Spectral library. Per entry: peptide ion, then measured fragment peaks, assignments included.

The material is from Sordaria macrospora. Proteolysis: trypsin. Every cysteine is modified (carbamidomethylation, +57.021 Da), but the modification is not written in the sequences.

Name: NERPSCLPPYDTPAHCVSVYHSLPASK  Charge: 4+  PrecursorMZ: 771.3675
216.13	2	y2-H2O
234.14	5	y2
293.11	3	?
384.22	2	y4-H2O
400.19	4	b3
402.23	32	y4
446.26	2	?
473.20	10	int(PPYD)
515.32	5	y5
565.26	2	int(PAHCV)
574.25	4	int(PPYDT)
584.27	2	b5
602.35	11	y6
653.30	11	?
686.82	2	?
716.31	10	a6
726.30	4	b6-H2O
739.41	12	y7
742.34	2	?
742.71	3	?
742.87	2	y13^2
743.02	3	?
744.31	43	b6
827.41	3	?
829.40	60	a7
840.36	3	b7-NH3
857.39	100	b7
885.44	14	y8-NH3
902.47	8	y8
954.44	8	b8
993.49	5	?
1001.53	3	?
1016.51	4	?
1039.43	4	?
1066.01	2	?
1080.52	12	?
1088.58	10	y10
1113.53	4	y20^2
1114.04	12	?
1138.50	4	?
1187.64	6	y11
1208.53	2	?
1209.57	6	?
1225.53	3	?
1329.59	11	b11
1347.67	6	y12
1372.62	3	?
1430.61	3	?
1652.79	3	?
1652.82	13	y15
1693.76	2	?
1710.76	3	?
1727.76	4	?
1753.87	8	y16
1806.82	5	?
1825.83	6	?
1868.89	11	y17
2031.96	8	y18
2081.89	4	b18
2111.01	7	y19-H2O
2129.01	52	y19
2208.03	10	y20-H2O
2227.05	37	?
2345.03	4	?
Reliability: 99%

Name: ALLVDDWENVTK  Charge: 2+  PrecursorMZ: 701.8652
100.62	1	?
126.46	1	?
126.47	1	?
129.10	5	y1-H2O
130.09	3	y1-NH3
136.08	2	?
147.11	6	y1
157.13	60	a2
159.09	6	imm(W)
185.13	96	b2
185.16	30	int(LV-CO)
187.11	1	int(VD-CO)
196.48	3	?
199.18	2	int(LL-CO)
201.12	1	int(VT)
213.16	10	int(LV)
214.12	1	int(NV)
215.10	1	int(VD)
227.18	5	int(LL)
230.15	2	y2-H2O
248.16	14	y2
253.19	11	?
298.21	53	b3
315.32	1	?
316.13	1	int(WE)
328.19	3	int(LVD)
343.16	1	int(ENV)
347.23	5	y3
369.29	2	?
417.14	2	int(DDW)
430.17	2	int(WEN)
443.22	2	int(LVDD)
444.24	1	y4-NH3
461.27	17	y4
471.18	1	?
529.24	2	int(WENV)
546.18	5	int(DDWE)
572.30	1	?
590.31	12	y5
629.31	1	?
644.27	2	?
645.25	1	?
649.30	1	?
659.40	1	?
660.22	5	?
714.28	1	?
731.30	2	?
742.27	2	?
758.36	3	?
759.29	13	?
776.39	24	y6
858.36	7	?
859.54	1	?
860.33	3	?
872.36	2	?
891.25	1	?
891.42	24	y7
971.43	2	?
988.43	3	y8-H2O
1006.45	100	y8
1087.50	3	y9-H2O
1105.52	70	y9
1218.60	24	y10
Reliability: 99%

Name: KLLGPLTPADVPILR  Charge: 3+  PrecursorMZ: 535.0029
115.09	2	?
120.08	3	?
129.10	9	?
136.08	6	?
141.10	13	int(PA-CO)
143.12	2	int(LG-CO)
155.08	3	int(GP)
169.10	9	int(PA)
171.11	2	int(LG)
175.12	11	y1
183.15	7	int(PL-CO)
187.11	2	?
196.64	2	?
197.17	3	?
199.18	2	?
211.14	6	int(PL)
249.67	9	y4^2
268.17	5	int(LGP)
271.18	3	y2-NH3
284.12	26	int(PAD)
288.20	5	y2
294.18	2	int(PLT-H2O)
312.19	4	int(PLT)
337.26	2	b3-H2O
339.24	2	?
351.20	2	?
353.26	3	?
355.20	7	?
355.27	4	b3
362.24	1	b7^2
369.21	5	int(GPLT)
381.25	5	int(LLGP)
383.19	7	int(PADV)
385.17	2	int(TPAD)
395.27	2	b4-NH3
401.29	7	y3
412.29	7	b4
438.31	2	?
455.34	2	?
456.32	2	?
464.29	5	?
481.31	6	y4-NH3
482.30	6	?
498.34	100	y4
499.26	3	?
509.35	5	b5
563.26	3	?
594.44	4	a6
597.41	39	y5
604.42	2	b6-H2O
610.39	4	?
621.34	3	?
622.43	21	b6
679.45	4	?
695.48	5	a7
705.47	16	b7-H2O
712.44	45	y6
723.48	33	b7
735.42	3	?
783.47	29	y7
880.53	67	y8
898.48	2	?
988.59	3	b10-H2O
1006.59	27	b10
Reliability: 99%

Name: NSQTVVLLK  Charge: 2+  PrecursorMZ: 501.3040
70.07	49	?
72.08	52	imm(V)
84.04	18	imm(Q-NH3)
84.08	23	imm(K-NH3)
86.10	100	imm(L/I)
87.06	33	a1
88.04	59	?
101.07	30	imm(Q)
102.06	7	?
105.07	7	?
110.07	13	?
115.05	6	?
120.08	50	?
127.09	8	?
129.07	9	?
129.10	44	y1-H2O
130.09	22	y1-NH3
136.08	58	?
143.12	11	?
147.11	62	y1
157.06	22	?
166.09	36	?
169.13	9	?
171.11	23	?
174.09	34	a2
175.12	12	?
183.11	7	?
187.07	6	?
187.14	13	?
199.11	9	?
199.18	18	?
200.14	9	?
201.12	6	?
202.08	27	b2
204.13	8	?
216.10	9	?
217.13	7	?
227.18	8	?
230.08	8	?
246.18	6	?
247.11	15	?
249.16	32	?
260.20	29	y2
300.19	12	int(TVV)
371.24	8	?
373.28	29	y3
391.76	7	y7-H2O^2
411.22	8	?
413.28	10	int(TVVL)
428.25	5	int(QTVV)
440.29	26	?
472.35	30	y4
571.42	20	y5
578.79	6	?
642.38	12	?
672.47	47	y6
724.36	10	?
725.35	22	?
732.40	10	?
755.46	20	?
776.36	10	?
783.49	13	y7-NH3
800.52	14	y7
897.53	19	?
Reliability: 99%

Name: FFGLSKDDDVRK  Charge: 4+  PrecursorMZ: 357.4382
103.05	4	?
110.07	2	?
120.08	100	imm(F)
129.10	15	y1-H2O
130.09	3	y1-NH3
143.12	15	int(GL-CO)
147.11	3	y1
171.11	3	int(GL)
175.12	1	?
177.10	2	int(FG-CO)
198.12	1	int(SK-H2O)
199.18	2	?
205.10	3	int(FG)
216.13	5	int(SK)
223.16	1	?
239.15	2	?
251.15	2	?
256.18	1	int(VR)
267.15	8	a2
274.19	5	?
295.14	1	b2
303.21	3	y2
402.28	18	y3
455.24	1	?
464.29	1	?
482.25	1	?
487.30	2	?
517.31	3	y4
561.21	3	?
567.30	2	?
619.27	2	?
632.33	3	y5
731.32	4	?
747.36	14	y6
834.40	1	?
875.46	5	y7
962.48	10	y8
975.61	5	?
1132.59	7	y10
Reliability: 99%